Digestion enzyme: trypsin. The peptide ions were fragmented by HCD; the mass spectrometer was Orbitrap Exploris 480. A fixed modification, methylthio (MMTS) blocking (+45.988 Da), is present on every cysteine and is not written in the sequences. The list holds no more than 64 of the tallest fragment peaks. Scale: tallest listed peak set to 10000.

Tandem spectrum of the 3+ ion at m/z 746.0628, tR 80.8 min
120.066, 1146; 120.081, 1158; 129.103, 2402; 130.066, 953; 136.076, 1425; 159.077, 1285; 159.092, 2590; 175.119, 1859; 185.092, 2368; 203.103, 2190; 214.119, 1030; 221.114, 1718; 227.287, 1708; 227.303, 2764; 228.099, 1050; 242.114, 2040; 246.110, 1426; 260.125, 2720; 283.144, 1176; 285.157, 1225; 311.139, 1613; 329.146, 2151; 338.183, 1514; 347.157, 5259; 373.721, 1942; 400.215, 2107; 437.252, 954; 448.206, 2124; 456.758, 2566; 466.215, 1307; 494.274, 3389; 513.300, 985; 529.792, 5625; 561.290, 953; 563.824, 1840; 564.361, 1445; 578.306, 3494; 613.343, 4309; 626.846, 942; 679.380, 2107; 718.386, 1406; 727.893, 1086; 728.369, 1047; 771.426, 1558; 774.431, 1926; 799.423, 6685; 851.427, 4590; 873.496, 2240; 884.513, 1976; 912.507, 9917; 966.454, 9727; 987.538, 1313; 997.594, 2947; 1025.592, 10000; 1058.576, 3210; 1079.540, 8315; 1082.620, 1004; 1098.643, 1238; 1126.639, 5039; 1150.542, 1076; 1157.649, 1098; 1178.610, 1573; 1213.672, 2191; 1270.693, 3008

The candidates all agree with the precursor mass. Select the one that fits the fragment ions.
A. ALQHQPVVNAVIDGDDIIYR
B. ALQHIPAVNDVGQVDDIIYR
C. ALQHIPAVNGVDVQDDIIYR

The answer is ALQHQPVVNAVIDGDDIIYR, option A.

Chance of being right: 0.99
Matched peaks:
* 136.076 = immonium Y
* 175.119 = y(1)
* 285.157 = int VNA
* 338.183 = y(2)
* 437.252 = b(8) 2+
* 494.274 = b(9) 2+
* 529.792 = b(10) 2+
* 578.306 = b(5)
* 679.380 = y(5)
* 774.431 = b(7)
* 851.427 = y(7)
* 873.496 = b(8)
* 966.454 = y(8)
* 987.538 = b(9)
* 1058.576 = b(10)
* 1079.540 = y(9)
* 1157.649 = b(11)
* 1178.610 = y(10)